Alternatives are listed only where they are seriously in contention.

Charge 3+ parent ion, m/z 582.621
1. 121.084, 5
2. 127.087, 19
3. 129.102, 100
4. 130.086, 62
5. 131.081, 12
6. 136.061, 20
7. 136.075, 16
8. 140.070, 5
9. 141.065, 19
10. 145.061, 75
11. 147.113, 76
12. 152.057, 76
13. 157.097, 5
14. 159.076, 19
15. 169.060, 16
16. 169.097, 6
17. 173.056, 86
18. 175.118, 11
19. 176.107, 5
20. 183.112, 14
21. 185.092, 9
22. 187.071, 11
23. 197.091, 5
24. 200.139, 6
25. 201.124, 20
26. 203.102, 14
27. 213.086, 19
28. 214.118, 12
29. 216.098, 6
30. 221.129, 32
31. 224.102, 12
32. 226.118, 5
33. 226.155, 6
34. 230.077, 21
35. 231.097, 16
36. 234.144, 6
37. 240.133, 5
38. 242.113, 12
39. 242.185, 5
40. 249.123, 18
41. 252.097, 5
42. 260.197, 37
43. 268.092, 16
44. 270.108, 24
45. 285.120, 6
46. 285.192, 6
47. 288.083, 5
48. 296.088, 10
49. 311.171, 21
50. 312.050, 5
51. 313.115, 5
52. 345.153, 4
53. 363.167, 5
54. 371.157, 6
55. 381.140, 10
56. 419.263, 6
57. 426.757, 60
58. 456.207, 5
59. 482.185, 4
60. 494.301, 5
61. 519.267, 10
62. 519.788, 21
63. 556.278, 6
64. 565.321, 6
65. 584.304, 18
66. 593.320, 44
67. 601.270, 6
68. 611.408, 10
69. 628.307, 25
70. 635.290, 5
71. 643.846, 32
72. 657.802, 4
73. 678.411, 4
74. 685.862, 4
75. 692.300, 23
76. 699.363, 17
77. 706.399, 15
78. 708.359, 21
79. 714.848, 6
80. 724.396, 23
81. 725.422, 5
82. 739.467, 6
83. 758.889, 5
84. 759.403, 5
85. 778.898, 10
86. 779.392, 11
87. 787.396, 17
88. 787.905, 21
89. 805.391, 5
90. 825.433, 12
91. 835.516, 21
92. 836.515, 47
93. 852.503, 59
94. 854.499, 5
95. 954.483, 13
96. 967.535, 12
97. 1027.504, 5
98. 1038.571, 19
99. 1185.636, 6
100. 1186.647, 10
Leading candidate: (+43.01)-EGTETFADHREGILK, high, 99%
Calculated monoisotopic mass: 1744.8380 Da; Share of listed intensity explained: 46%; Bond coverage: 10 of 14; From protein: Talin-1 (TLN1, Q9Y490); Taxon: Homo sapiens; Order taken from the database: H9-I13
Labelled peaks:
y1	147.113
y2	260.197
y7	852.503
y7 2+	426.757
y8	967.535
y9	1038.571
y9 2+	519.788
y10	1185.636
y10 2+	593.320
y11 2+	643.846
y12 2+	708.359
y13 2+	758.889
y14 2+	787.396
b1	173.056
b2	230.077
y1-H2O	129.102
y1-NH3	130.086
y2-H2O	242.185
y12-H2O 2+	699.363
b3-H2O	313.115
a1	145.061
y14 2+ isotope	787.905

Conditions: Species: Homo sapiens. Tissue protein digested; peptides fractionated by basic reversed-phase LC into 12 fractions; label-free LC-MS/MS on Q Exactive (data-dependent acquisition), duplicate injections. Recorded for this sample: material: lung tissue; clinical group: lung squamous cell carcinoma tumor; method: label-free LC-MS/MS, Q Exactive, basic reversed-phase fractionation; fraction: bRPLC fraction 05. The protease here was trypsin. Fragmentation used: HCD.